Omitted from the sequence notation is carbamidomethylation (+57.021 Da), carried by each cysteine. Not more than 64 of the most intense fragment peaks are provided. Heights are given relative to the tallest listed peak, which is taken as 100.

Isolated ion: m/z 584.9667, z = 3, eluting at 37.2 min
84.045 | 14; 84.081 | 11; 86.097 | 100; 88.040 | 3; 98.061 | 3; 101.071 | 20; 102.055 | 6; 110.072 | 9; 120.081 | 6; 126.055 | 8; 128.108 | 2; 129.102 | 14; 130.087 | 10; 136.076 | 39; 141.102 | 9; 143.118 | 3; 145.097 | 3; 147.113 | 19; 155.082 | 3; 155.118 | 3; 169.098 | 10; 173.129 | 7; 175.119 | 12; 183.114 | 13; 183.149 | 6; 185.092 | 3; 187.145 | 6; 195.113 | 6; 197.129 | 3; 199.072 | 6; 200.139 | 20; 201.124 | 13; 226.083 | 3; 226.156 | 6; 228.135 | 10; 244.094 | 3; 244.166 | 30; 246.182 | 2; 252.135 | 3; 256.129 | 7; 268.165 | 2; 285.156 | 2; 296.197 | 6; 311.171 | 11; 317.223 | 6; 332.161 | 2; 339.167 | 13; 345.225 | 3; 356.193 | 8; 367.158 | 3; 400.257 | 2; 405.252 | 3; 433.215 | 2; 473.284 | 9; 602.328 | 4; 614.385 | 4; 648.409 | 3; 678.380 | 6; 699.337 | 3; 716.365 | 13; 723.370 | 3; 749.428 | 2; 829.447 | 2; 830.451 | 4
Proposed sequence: NLQPASEYTATLM[+15.9949]AVK
How sure: strong, 90%
Could also be: -
Mods: oxidation on M13
Calculated mass: 1751.8764 Da
Matched intensity: 58%
Source protein: Fibronectin (FN1, A0ABI7ZUC0)
Protein positions: 1055-1070
Taxon: Felis catus
Measured neutral mass: 1751.878 Da
Fragment annotation: imm. E-H2O 84.045 | imm. K-NH3 84.081 | imm. L/I 86.097 | imm. Q 101.071 | imm. E 102.055 | y1-H2O 129.102 | y1-NH3 130.087 | imm. Y 136.076 | internal PA-CO 141.102 | y1 147.113 | internal PA 169.098 | a2 200.139 | b2 228.135 | y2 246.182 | internal PAS 256.129 | y3 317.223 | b3-NH3 339.167 | b3 356.193 | y4-CH4SO 400.257 | internal ATLM[+15.9949] 433.215 | y6-CH4SO 614.385 | y7 749.428

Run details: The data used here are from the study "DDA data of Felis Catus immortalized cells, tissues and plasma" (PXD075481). Taxonomy: Felis catus. Tissue homogenized in 8 M urea, reduced (TCEP), alkylated (iodoacetamide), trypsin digested, C18 cleaned; nanoLC DDA on Q Exactive HF, mostly 4 h gradients, three replicate runs per tissue. Proteins were subjected to digestion with trypsin. Instrument = Q Exactive HF; fragmentation = HCD.